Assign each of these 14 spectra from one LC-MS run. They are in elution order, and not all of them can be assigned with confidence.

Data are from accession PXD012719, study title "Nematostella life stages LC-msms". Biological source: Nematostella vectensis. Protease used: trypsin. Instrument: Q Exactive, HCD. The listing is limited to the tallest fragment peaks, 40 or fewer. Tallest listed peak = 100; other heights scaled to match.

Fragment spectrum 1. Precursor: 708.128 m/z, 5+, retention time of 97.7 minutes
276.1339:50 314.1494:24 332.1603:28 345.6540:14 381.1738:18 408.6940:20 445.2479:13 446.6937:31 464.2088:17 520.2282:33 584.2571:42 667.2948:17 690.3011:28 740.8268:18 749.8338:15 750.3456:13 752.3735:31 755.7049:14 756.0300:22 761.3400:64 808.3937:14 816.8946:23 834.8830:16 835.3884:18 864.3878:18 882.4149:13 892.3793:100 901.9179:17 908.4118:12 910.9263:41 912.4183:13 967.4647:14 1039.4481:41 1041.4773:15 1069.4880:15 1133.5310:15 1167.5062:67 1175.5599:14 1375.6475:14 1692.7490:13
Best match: FRC[Carbamidomethyl]PEAMFQPSFLGMESAGIH[Carbamidomethyl]ETTYNSIMK - outside chance, 25% / FRC[Carbamidomethyl]PEAMFQPSFLGME[Carbamidomethyl]SAGIHETTYNSIMK - outside chance, 5%
The peaks do not settle the modification site.
Peaks accounted for, taking the likeliest candidate:
276.1339 50 FQ internal
314.1494 24 PSF-H2O internal
332.1603 28 PSF internal
345.6540 14 b5^2+
381.1738 18 b6^2+
408.6940 20 ?
445.2479 13 PSFL internal
446.6937 31 b7^2+
464.2088 17 b3
520.2282 33 b8^2+
584.2571 42 b9^2+
667.2948 17 b11-H2O^2+
690.3011 28 b5
740.8268 18 b12-H2O^2+
749.8338 15 b12^2+
750.3456 13 ?
752.3735 31 y13-H2O^2+
755.7049 14 ?
756.0300 22 ?
761.3400 64 b6
808.3937 14 ?
816.8946 23 ?
834.8830 16 b14^2+
835.3884 18 b14^2+ 13C
864.3878 18 a7
882.4149 13 y23^3+
892.3793 100 b7
901.9179 17 ?
908.4118 12 ?
910.9263 41 ?
912.4183 13 ?
967.4647 14 ?
1039.4481 41 b8
1041.4773 15 ?
1069.4880 15 y9-NH3
1133.5310 15 ?
1167.5062 67 b9
1175.5599 14 ?
1375.6475 14 ?
1692.7490 13 ?

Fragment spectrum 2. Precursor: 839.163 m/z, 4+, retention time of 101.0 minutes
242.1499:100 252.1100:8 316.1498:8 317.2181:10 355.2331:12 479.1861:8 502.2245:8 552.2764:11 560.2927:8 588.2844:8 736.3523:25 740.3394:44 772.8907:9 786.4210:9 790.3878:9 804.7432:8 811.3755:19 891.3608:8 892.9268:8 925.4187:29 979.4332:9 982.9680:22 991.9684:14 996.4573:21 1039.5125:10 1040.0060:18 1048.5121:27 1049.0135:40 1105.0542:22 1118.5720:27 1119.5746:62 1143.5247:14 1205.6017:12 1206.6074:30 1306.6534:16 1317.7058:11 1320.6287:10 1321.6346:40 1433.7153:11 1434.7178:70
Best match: HNHTFVPSSSVIPHEDPTLLFANAGMNQYK picked at isotope +2 - probable, 90%
Peaks accounted for:
242.1499 100 ?
252.1100 8 b2
316.1498 8 ?
317.2181 10 ?
355.2331 12 ?
479.1861 8 PHED internal
502.2245 8 ?
552.2764 11 y4
560.2927 8 ?
588.2844 8 b11-H2O^2+
736.3523 25 b6
740.3394 44 y6
772.8907 9 ?
786.4210 9 ?
790.3878 9 ?
804.7432 8 ?
811.3755 19 y7
891.3608 8 ?
892.9268 8 b16^2+
925.4187 29 y8
979.4332 9 y9-NH3
982.9680 22 b18-H2O^2+
991.9684 14 b18^2+
996.4573 21 y9
1039.5125 10 b19-H2O^2+
1040.0060 18 b19-NH3^2+
1048.5121 27 b19^2+
1049.0135 40 b19^2+ 13C
1105.0542 22 b20^2+
1118.5720 27 ?
1119.5746 62 ?
1143.5247 14 y10
1205.6017 12 b22-NH3^2+
1206.6074 30 ?
1306.6534 16 b12
1317.7058 11 ?
1320.6287 10 ?
1321.6346 40 ?
1433.7153 11 ?
1434.7178 70 ?

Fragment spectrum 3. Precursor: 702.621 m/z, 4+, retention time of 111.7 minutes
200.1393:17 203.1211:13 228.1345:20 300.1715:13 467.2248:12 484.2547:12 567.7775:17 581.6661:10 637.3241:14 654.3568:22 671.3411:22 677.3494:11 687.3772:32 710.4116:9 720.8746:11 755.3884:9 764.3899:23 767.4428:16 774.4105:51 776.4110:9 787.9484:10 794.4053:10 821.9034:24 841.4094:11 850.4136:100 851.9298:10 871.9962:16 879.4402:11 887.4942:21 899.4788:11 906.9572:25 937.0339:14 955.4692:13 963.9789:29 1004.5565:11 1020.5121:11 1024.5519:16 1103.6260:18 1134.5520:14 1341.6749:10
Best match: GIQNAAVLLNLGDSVTTDHISPAGSISR picked at isotope +1 - secure, 98%
Peaks accounted for:
200.1393 17 LN-CO internal
203.1211 13 ?
228.1345 20 LN internal
300.1715 13 ?
467.2248 12 b5-NH3
484.2547 12 b5
567.7775 17 ?
581.6661 10 ?
637.3241 14 b7-NH3
654.3568 22 b7
671.3411 22 y13^2+
677.3494 11 ?
687.3772 32 y7
710.4116 9 ?
720.8746 11 y14^2+
755.3884 9 y15-H2O^2+
764.3899 23 y15^2+
767.4428 16 b8
774.4105 51 y8
776.4110 9 ?
787.9484 10 ?
794.4053 10 ?
821.9034 24 y16^2+
841.4094 11 y17-H2O^2+
850.4136 100 y17^2+
851.9298 10 ?
871.9962 16 ?
879.4402 11 ?
887.4942 21 y9
899.4788 11 ?
906.9572 25 y18^2+
937.0339 14 ?
955.4692 13 y19-NH3^2+
963.9789 29 y19^2+
1004.5565 11 ?
1020.5121 11 y20^2+
1024.5519 16 y10
1103.6260 18 ?
1134.5520 14 ?
1341.6749 10 y13

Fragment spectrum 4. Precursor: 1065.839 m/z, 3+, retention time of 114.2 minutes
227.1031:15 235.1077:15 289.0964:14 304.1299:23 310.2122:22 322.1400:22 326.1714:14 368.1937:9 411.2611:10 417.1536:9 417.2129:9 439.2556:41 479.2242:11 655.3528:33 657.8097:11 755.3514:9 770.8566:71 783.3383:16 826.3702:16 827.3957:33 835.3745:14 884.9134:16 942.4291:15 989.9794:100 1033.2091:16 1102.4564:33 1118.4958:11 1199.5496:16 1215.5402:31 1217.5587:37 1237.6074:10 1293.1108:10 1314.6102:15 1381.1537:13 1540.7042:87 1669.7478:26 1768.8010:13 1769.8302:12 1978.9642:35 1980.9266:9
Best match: YASIC[Carbamidomethyl]QQN[Ammonia-loss]GLVPIVEPEVLC[Carbamidomethyl]DGDHTLER - uncertain, 45% / YASIC[Carbamidomethyl]Q[Ammonia-loss]QNGLVPIVEPEVLC[Carbamidomethyl]DGDHTLER - outside chance, 15% / YASIC[Carbamidomethyl]QQ[Ammonia-loss]NGLVPIVEPEVLC[Carbamidomethyl]DGDHTLER - outside chance, 15%
The peaks do not settle the modification site.
Peaks accounted for, taking the likeliest candidate:
227.1031 15 EP internal
235.1077 15 b2
289.0964 14 C[Carbamidomethyl]Q internal
304.1299 23 b3-H2O
310.2122 22 LVP internal
322.1400 22 b3
326.1714 14 VEP internal
368.1937 9 ?
411.2611 10 ?
417.1536 9 C[Carbamidomethyl]QQ internal
417.2129 9 b4-H2O
439.2556 41 PIVE internal
479.2242 11 ?
655.3528 33 y5
657.8097 11 y11^2+
755.3514 9 ?
770.8566 71 y13^2+
783.3383 16 ?
826.3702 16 y14-H2O^2+
827.3957 33 y7
835.3745 14 y14^2+
884.9134 16 y15^2+
942.4291 15 y8
989.9794 100 y17^2+
1033.2091 16 ?
1102.4564 33 y9
1118.4958 11 b10
1199.5496 16 b11-H2O
1215.5402 31 y10
1217.5587 37 b11
1237.6074 10 ?
1293.1108 10 ?
1314.6102 15 b12
1381.1537 13 y24^2+
1540.7042 87 y13
1669.7478 26 y14
1768.8010 13 y15
1769.8302 12 ?
1978.9642 35 y17
1980.9266 9 ?

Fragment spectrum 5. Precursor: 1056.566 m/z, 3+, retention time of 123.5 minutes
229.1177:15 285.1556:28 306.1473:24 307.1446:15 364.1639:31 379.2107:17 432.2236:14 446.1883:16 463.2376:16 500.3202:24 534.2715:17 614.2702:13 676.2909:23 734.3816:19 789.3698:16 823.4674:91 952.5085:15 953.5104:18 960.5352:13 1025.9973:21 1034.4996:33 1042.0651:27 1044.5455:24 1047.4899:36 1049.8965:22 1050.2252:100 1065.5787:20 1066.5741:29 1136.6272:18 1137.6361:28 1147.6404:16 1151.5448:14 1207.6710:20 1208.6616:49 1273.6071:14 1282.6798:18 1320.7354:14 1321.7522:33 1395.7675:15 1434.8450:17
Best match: QHIHDKNPIPLFGIC[Carbamidomethyl]LGHQLLSLAVGC[Carbamidomethyl]K picked at isotope +2 - probable, 85%
Peaks accounted for:
229.1177 15 ?
285.1556 28 ?
306.1473 24 ?
307.1446 15 y2
364.1639 31 y3
379.2107 17 b3
432.2236 14 ?
446.1883 16 ?
463.2376 16 y4
500.3202 24 ?
534.2715 17 y5
614.2702 13 b5-NH3
676.2909 23 ?
734.3816 19 y7
789.3698 16 ?
823.4674 91 ?
952.5085 15 ?
953.5104 18 ?
960.5352 13 ?
1025.9973 21 ?
1034.4996 33 ?
1042.0651 27 y19^2+
1044.5455 24 ?
1047.4899 36 ?
1049.8965 22 parent-H2O^3+
1050.2252 100 parent-NH3^3+
1065.5787 20 b9-H2O
1066.5741 29 b9-H2O 13C
1136.6272 18 ?
1137.6361 28 ?
1147.6404 16 ?
1151.5448 14 ?
1207.6710 20 y11-H2O
1208.6616 49 y11-NH3
1273.6071 14 ?
1282.6798 18 y12
1320.7354 14 ?
1321.7522 33 ?
1395.7675 15 y13
1434.8450 17 ?

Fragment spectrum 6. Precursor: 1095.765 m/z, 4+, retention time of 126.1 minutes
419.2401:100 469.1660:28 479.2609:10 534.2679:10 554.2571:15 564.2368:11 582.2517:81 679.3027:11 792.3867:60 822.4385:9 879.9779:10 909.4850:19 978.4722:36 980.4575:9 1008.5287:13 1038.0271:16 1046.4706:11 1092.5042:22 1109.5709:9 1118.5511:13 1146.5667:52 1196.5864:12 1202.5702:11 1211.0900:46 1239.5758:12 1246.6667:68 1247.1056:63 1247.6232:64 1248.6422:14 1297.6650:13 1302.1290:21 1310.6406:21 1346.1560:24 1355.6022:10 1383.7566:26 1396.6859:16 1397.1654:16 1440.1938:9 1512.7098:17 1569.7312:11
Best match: SHEDLPIWNFDGSSTAQAEGC[Carbamidomethyl]NSDVYLHPINIFKDPFR picked at isotope +3 - probable, 90%
Peaks accounted for:
419.2401 100 y3
469.1660 28 b4
479.2609 10 ?
534.2679 10 y4
554.2571 15 a5
564.2368 11 b5-H2O
582.2517 81 b5
679.3027 11 b6
792.3867 60 b7
822.4385 9 ?
879.9779 10 y14^2+
909.4850 19 ?
978.4722 36 b8
980.4575 9 ?
1008.5287 13 ?
1038.0271 16 y17^2+
1046.4706 11 ?
1092.5042 22 b9
1109.5709 9 ?
1118.5511 13 ?
1146.5667 52 y19^2+
1196.5864 12 ?
1202.5702 11 y20-NH3^2+
1211.0900 46 y20^2+
1239.5758 12 b10
1246.6667 68 ?
1247.1056 63 ?
1247.6232 64 ?
1248.6422 14 ?
1297.6650 13 ?
1302.1290 21 y22-NH3^2+
1310.6406 21 y22^2+
1346.1560 24 y23^2+
1355.6022 10 ?
1383.7566 26 y11
1396.6859 16 y24^2+
1397.1654 16 ?
1440.1938 9 y25^2+
1512.7098 17 ?
1569.7312 11 y28^2+

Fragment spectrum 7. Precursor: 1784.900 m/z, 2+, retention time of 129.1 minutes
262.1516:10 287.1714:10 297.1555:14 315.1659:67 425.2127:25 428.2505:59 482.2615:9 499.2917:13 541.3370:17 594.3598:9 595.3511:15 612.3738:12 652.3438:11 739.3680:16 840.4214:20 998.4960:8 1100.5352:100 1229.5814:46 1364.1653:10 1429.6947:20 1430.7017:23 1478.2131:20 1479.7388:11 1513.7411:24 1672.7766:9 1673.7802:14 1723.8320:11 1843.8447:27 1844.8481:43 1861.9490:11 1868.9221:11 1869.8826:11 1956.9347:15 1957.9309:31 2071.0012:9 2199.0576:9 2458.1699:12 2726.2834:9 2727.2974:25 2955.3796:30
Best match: NSLLIAPMPTASTAQILGN[Deamidated]NESIEPYTSNIYSR picked at isotope +2 - favoured, 70% / NSLLIAPMPTASTAQILGNN[Deamidated]ESIEPYTSNIYSR picked at isotope +2 - outside chance, 15%
Peaks accounted for, taking the likeliest candidate:
262.1516 10 y2
287.1714 10 a3
297.1555 14 b3-H2O
315.1659 67 b3
425.2127 25 y3
428.2505 59 b4
482.2615 9 ?
499.2917 13 ?
541.3370 17 b5
594.3598 9 b6-H2O
595.3511 15 b6-NH3
612.3738 12 b6
652.3438 11 y5
739.3680 16 y6
840.4214 20 y7
998.4960 8 ?
1100.5352 100 y9
1229.5814 46 y10
1364.1653 10 y25^2+
1429.6947 20 y12
1430.7017 23 y12 13C
1478.2131 20 y27^2+
1479.7388 11 b15-NH3
1513.7411 24 y28^2+
1672.7766 9 y14
1673.7802 14 y14 13C
1723.8320 11 ?
1843.8447 27 ?
1844.8481 43 y16
1861.9490 11 ?
1868.9221 11 ?
1869.8826 11 ?
1956.9347 15 ?
1957.9309 31 y17
2071.0012 9 y18
2199.0576 9 y19
2458.1699 12 y22
2726.2834 9 ?
2727.2974 25 y25
2955.3796 30 y27

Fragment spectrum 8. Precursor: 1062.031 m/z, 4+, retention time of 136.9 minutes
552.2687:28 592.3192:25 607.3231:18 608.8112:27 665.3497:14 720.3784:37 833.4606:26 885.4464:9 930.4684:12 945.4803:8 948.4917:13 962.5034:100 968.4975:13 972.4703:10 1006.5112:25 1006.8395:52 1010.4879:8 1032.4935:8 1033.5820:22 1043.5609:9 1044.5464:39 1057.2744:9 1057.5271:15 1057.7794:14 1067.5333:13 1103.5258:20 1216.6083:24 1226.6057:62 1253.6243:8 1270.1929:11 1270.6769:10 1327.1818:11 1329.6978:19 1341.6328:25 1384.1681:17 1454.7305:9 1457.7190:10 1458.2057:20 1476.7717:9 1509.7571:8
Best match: EGAMSRPFGVALLFGGFDEKGPQLFHLDPSGTFIQYDAK picked at isotope +2 - probable, 90%
Peaks accounted for:
552.2687 28 b11^2+
592.3192 25 ?
607.3231 18 ?
608.8112 27 b12^2+
665.3497 14 b13^2+
720.3784 37 ?
833.4606 26 ?
885.4464 9 ?
930.4684 12 b26^3+
945.4803 8 ?
948.4917 13 ?
962.5034 100 ?
968.4975 13 ?
972.4703 10 ?
1006.5112 25 b28^3+
1006.8395 52 b28^3+ 13C
1010.4879 8 ?
1032.4935 8 b10
1033.5820 22 ?
1043.5609 9 ?
1044.5464 39 ?
1057.2744 9 parent-NH3^4+
1057.5271 15 parent-NH3^4+ 13C
1057.7794 14 parent-NH3^4+ 13C2
1067.5333 13 y19^2+
1103.5258 20 b11
1216.6083 24 b12
1226.6057 62 y11
1253.6243 8 y22^2+
1270.1929 11 ?
1270.6769 10 ?
1327.1818 11 ?
1329.6978 19 b13
1341.6328 25 y12
1384.1681 17 y25^2+
1454.7305 9 y13
1457.7190 10 y26^2+
1458.2057 20 ?
1476.7717 9 b14
1509.7571 8 ?

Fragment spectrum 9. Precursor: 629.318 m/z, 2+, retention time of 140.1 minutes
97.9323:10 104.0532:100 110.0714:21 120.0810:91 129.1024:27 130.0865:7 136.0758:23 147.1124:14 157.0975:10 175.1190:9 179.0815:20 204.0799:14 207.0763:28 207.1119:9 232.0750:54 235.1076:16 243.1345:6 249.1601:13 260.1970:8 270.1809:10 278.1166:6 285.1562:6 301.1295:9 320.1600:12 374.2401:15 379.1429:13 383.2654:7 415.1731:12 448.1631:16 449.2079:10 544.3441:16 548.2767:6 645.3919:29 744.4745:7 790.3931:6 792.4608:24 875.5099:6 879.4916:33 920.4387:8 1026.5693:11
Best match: [Carbamyl]-GMFSFTGLNLK - probable, 85%
Peaks accounted for:
97.9323 10 ?
104.0532 100 immonium M
110.0714 21 ?
120.0810 91 immonium F
129.1024 27 y1-H2O
130.0865 7 y1-NH3
136.0758 23 ?
147.1124 14 y1
157.0975 10 ?
175.1190 9 ?
179.0815 20 ?
204.0799 14 a2
207.0763 28 ?
207.1119 9 FS-CO internal
232.0750 54 b2
235.1076 16 FS internal
243.1345 6 ?
249.1601 13 ?
260.1970 8 y2
270.1809 10 ?
278.1166 6 ?
285.1562 6 GLN internal
301.1295 9 ?
320.1600 12 ?
374.2401 15 y3
379.1429 13 b3
383.2654 7 ?
415.1731 12 ?
448.1631 16 b4-H2O
449.2079 10 ?
544.3441 16 y5
548.2767 6 ?
645.3919 29 y6
744.4745 7 ?
790.3931 6 ?
792.4608 24 y7
875.5099 6 ?
879.4916 33 y8
920.4387 8 ?
1026.5693 11 y9

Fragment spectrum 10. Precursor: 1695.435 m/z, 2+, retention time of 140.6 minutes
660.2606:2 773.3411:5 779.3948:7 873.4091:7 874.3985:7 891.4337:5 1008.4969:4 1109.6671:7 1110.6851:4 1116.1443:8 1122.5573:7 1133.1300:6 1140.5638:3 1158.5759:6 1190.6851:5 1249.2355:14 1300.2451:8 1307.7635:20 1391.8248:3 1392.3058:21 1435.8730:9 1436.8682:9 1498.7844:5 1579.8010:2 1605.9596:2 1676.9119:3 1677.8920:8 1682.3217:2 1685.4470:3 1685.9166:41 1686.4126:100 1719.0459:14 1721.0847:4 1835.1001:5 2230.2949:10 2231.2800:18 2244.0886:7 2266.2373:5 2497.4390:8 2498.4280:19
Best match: QFQSDALTPGLPGLEDLGIKPTPLGAEAIAVLR picked at isotope +2 - probable, 90%
Peaks accounted for:
660.2606 2 b6-NH3
773.3411 5 b7-NH3
779.3948 7 ?
873.4091 7 b8-H2O
874.3985 7 b8-NH3
891.4337 5 b8
1008.4969 4 ?
1109.6671 7 y11
1110.6851 4 ?
1116.1443 8 ?
1122.5573 7 ?
1133.1300 6 ?
1140.5638 3 b11-H2O
1158.5759 6 b11
1190.6851 5 ?
1249.2355 14 y25^2+
1300.2451 8 ?
1307.7635 20 y13
1391.8248 3 y28^2+
1392.3058 21 ?
1435.8730 9 y14
1436.8682 9 y14 13C
1498.7844 5 ?
1579.8010 2 ?
1605.9596 2 y16
1676.9119 3 ?
1677.8920 8 ?
1682.3217 2 ?
1685.4470 3 parent-H2O^2+
1685.9166 41 parent-NH3^2+
1686.4126 100 parent-NH3^2+ 13C
1719.0459 14 y17
1721.0847 4 ?
1835.1001 5 ?
2230.2949 10 y22
2231.2800 18 y22 13C
2244.0886 7 ?
2266.2373 5 ?
2497.4390 8 y25
2498.4280 19 y25 13C

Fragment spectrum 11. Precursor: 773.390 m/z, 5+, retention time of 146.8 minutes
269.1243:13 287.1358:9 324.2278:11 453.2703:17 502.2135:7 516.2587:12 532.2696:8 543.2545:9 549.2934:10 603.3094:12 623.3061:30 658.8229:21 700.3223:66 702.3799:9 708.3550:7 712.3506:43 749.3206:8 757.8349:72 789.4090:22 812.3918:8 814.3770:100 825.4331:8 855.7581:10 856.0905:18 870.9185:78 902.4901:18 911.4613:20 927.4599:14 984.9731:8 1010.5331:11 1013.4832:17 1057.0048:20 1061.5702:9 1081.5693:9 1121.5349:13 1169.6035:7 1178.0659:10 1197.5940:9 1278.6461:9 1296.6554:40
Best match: AGSAVDAFIDHLVPLLESGDIIIDGGNSEYKDSMRR picked at isotope +2 - probable, 90%
Peaks accounted for:
269.1243 13 b4-H2O
287.1358 9 b4
324.2278 11 PLL internal
453.2703 17 PLLE internal
502.2135 7 ?
516.2587 12 ?
532.2696 8 y4-NH3
543.2545 9 y14^3+
549.2934 10 y4
603.3094 12 ?
623.3061 30 ?
658.8229 21 ?
700.3223 66 y12^2+
702.3799 9 ?
708.3550 7 ?
712.3506 43 ?
749.3206 8 y13-NH3^2+
757.8349 72 y13^2+
789.4090 22 ?
812.3918 8 ?
814.3770 100 y14^2+
825.4331 8 ?
855.7581 10 y23^3+
856.0905 18 y23^3+ 13C
870.9185 78 y15^2+
902.4901 18 ?
911.4613 20 ?
927.4599 14 y16^2+
984.9731 8 y17^2+
1010.5331 11 ?
1013.4832 17 y18^2+
1057.0048 20 y19^2+
1061.5702 9 ?
1081.5693 9 ?
1121.5349 13 y20^2+
1169.6035 7 ?
1178.0659 10 y21^2+
1197.5940 9 b12
1278.6461 9 b13-H2O
1296.6554 40 b13

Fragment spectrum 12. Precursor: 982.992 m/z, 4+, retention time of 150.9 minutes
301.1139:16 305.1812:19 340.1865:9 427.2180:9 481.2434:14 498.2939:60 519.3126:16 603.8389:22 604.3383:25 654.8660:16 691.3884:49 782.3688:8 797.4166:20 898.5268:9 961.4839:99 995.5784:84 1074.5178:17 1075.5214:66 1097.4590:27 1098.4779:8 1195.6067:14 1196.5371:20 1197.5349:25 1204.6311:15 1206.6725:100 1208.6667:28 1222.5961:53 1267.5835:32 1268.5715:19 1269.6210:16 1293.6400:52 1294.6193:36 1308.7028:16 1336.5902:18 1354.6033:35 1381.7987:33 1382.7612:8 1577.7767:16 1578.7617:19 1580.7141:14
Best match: NDANPETHAFVASPEIVTALSIAGNLAFNPETDTLTGK picked at isotope +3 - favoured, 75% / NDANPETHAFVASPEIVTALSIAGN[Deamidated]LAFNPETDTLTGK picked at isotope +2 - outside chance, 15%
The extra dalton could be deamidation or an isotope peak.
Peaks accounted for, taking the likeliest candidate:
301.1139 16 b3
305.1812 19 y3
340.1865 9 PEI internal
427.2180 9 SPEI internal
481.2434 14 y9^2+
498.2939 60 ?
519.3126 16 y5
603.8389 22 ?
604.3383 25 ?
654.8660 16 ?
691.3884 49 ?
782.3688 8 ?
797.4166 20 ?
898.5268 9 ?
961.4839 99 y9
995.5784 84 ?
1074.5178 17 b21-NH3^2+
1075.5214 66 y10
1097.4590 27 b10
1098.4779 8 ?
1195.6067 14 ?
1196.5371 20 b11
1197.5349 25 b11 13C
1204.6311 15 ?
1206.6725 100 ?
1208.6667 28 ?
1222.5961 53 y11
1267.5835 32 b12
1268.5715 19 ?
1269.6210 16 ?
1293.6400 52 y12
1294.6193 36 ?
1308.7028 16 ?
1336.5902 18 b13-H2O
1354.6033 35 b13
1381.7987 33 ?
1382.7612 8 ?
1577.7767 16 y15
1578.7617 19 ?
1580.7141 14 b15

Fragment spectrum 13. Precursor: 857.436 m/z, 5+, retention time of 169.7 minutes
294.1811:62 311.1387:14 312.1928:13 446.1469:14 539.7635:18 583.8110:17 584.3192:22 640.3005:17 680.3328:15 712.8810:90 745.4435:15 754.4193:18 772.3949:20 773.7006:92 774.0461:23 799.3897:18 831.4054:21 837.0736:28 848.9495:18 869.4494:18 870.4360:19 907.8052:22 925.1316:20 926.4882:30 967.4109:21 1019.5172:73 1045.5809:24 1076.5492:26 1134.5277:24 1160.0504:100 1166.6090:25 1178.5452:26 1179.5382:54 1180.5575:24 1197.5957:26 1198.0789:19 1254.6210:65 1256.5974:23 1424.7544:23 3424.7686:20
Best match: YFTDLFDYLPLTALVDNQIFC[Carbamidomethyl]LHGGLSPSIDTLDHIR picked at isotope +3 - uncertain, 60%
Peaks accounted for:
294.1811 62 PLT-H2O internal
311.1387 14 b2
312.1928 13 PLT internal
446.1469 14 ?
539.7635 18 ?
583.8110 17 y10^2+
584.3192 22 ?
640.3005 17 b5
680.3328 15 ?
712.8810 90 ?
745.4435 15 ?
754.4193 18 y6
772.3949 20 ?
773.7006 92 ?
774.0461 23 ?
799.3897 18 ?
831.4054 21 ?
837.0736 28 ?
848.9495 18 ?
869.4494 18 y7
870.4360 19 ?
907.8052 22 ?
925.1316 20 ?
926.4882 30 ?
967.4109 21 ?
1019.5172 73 y18^2+
1045.5809 24 ?
1076.5492 26 ?
1134.5277 24 ?
1160.0504 100 ?
1166.6090 25 y10
1178.5452 26 b9
1179.5382 54 b9 13C
1180.5575 24 ?
1197.5957 26 ?
1198.0789 19 ?
1254.6210 65 y22^2+
1256.5974 23 ?
1424.7544 23 ?
3424.7686 20 ?

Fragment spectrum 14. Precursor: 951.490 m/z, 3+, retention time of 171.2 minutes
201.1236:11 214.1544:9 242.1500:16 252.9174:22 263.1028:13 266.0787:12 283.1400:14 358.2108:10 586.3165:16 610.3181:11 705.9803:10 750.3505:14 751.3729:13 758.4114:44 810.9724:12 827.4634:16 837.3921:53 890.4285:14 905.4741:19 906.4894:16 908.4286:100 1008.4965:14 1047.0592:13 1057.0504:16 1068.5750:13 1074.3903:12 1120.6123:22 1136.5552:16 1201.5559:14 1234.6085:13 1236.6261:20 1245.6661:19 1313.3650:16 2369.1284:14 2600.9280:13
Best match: FDLPLLQFEAAWALTNIASGTSEQTK picked at isotope +1 - favoured, 80% / FDLPLLQFEAAWALTN[Deamidated]IASGTSEQTK - outside chance, 5%
The extra dalton could be deamidation or an isotope peak.
Peaks accounted for, taking the likeliest candidate:
201.1236 11 ?
214.1544 9 LQ-CO internal
242.1500 16 LQ internal
252.9174 22 ?
263.1028 13 b2
266.0787 12 ?
283.1400 14 ?
358.2108 10 y3-H2O
586.3165 16 b5
610.3181 11 ?
705.9803 10 ?
750.3505 14 y7
751.3729 13 ?
758.4114 44 ?
810.9724 12 ?
827.4634 16 b7
837.3921 53 y8
890.4285 14 y9-H2O
905.4741 19 ?
906.4894 16 ?
908.4286 100 y9
1008.4965 14 ?
1047.0592 13 ?
1057.0504 16 ?
1068.5750 13 ?
1074.3903 12 ?
1120.6123 22 ?
1136.5552 16 ?
1201.5559 14 ?
1234.6085 13 ?
1236.6261 20 y12
1245.6661 19 b11
1313.3650 16 ?
2369.1284 14 ?
2600.9280 13 ?